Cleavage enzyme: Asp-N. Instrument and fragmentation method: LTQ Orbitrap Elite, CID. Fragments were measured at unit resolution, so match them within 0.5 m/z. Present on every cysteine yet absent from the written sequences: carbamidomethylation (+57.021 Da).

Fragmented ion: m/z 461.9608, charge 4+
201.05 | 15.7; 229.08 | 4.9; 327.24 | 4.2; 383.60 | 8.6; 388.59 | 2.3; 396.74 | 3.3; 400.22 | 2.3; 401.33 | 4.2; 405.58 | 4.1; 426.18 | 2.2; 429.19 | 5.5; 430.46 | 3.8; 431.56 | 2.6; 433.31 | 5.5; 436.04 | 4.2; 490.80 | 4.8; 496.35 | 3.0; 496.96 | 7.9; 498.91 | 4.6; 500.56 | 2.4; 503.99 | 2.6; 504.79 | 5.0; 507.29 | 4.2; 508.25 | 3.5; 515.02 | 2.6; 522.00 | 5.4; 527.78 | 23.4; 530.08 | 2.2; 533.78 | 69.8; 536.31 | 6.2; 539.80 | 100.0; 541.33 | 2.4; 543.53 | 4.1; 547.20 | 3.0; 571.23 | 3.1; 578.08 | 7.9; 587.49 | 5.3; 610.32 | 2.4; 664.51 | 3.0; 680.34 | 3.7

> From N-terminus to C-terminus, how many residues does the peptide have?
16 amino acid residues.

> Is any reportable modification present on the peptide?
No.

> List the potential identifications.
1. DLEKGECTHQFVGHTS [secure]

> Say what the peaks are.
a2 or y4²⁺ at 201.05; b2 at 229.08; y4 at 401.33; y14-H2O³⁺ at 533.78; y14³⁺ at 539.80; b5 at 543.53

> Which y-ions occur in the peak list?
y4 and y14.

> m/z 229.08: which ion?
The peak at m/z 229.08 is assigned to b2, which represents the first 2 residues (DL), charge 1+.